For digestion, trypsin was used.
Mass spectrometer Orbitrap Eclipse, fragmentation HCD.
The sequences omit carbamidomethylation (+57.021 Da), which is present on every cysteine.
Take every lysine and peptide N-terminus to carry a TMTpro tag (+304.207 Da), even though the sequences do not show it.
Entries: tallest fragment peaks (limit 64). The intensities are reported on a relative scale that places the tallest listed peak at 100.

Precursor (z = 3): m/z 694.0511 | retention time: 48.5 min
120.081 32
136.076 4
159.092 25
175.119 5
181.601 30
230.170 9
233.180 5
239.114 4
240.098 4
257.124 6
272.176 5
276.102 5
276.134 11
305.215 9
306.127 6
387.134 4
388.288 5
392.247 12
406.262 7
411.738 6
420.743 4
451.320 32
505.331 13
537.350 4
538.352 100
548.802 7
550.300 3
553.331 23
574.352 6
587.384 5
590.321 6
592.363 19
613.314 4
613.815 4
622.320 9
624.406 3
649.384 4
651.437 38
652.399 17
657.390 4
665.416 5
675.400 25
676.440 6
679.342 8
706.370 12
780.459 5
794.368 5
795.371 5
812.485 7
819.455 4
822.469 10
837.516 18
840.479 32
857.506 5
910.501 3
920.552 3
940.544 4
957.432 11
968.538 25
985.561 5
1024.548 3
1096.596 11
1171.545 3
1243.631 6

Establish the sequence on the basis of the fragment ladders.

The precursor at m/z 694.0511, charge 3+, has a neutral mass of 2079.131 Da.

For the y series, read from the C-terminus and start from water plus a proton (19.018):
y1 451.320: +432.302 = K(+304.21)
y2 538.352: +87.032 = S
y3 651.437: +113.085 = L/I
y4 837.516: +186.079 = W
Delta mass, final y ion to intact peptide (MH+): 1242.62 = a stretch that the mass alone does not identify

b-ion ladder, read starting at the N-terminus, from a single proton (1.007):
b1 392.247: +391.240 = S with the terminal +304.21
b2 505.331: +113.084 = L/I
b3 592.363: +87.032 = S
b5 840.479: +248.116 = a gap (could be F + T, in either order)
b6 968.538: +128.059 = Q
b7 1096.596: +128.058 = Q
b8 1243.631: +147.035 = M(+15.99)

Partial sequence: SLS[248.116]QQM[Oxidation]WLSK. Each L may be isoleucine.

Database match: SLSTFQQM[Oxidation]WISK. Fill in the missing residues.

Gap 248.116 -> TF (248.116)
Its calculated mass is 2079.132 Da, and the precursor gives 2079.131.

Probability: 99%
Fragment annotation: 120.081 (immonium F); 159.092 (immonium W); 257.124 (QQ internal); 276.102 (QM[Oxidation] internal); 276.134 (FQ internal); 305.215 (intact tag); 392.247 (b1); 451.320 (y1); 505.331 (b2); 538.352 (y2); 574.352 (b3-H2O); 592.363 (b3); 651.437 (y3); 675.400 (b4-H2O); 812.485 (a5); 822.469 (b5-H2O); 837.516 (y4); 840.479 (b5); 920.552 (y5-CH4SO); 940.544 (a6); 968.538 (b6); 1096.596 (b7); 1243.631 (b8)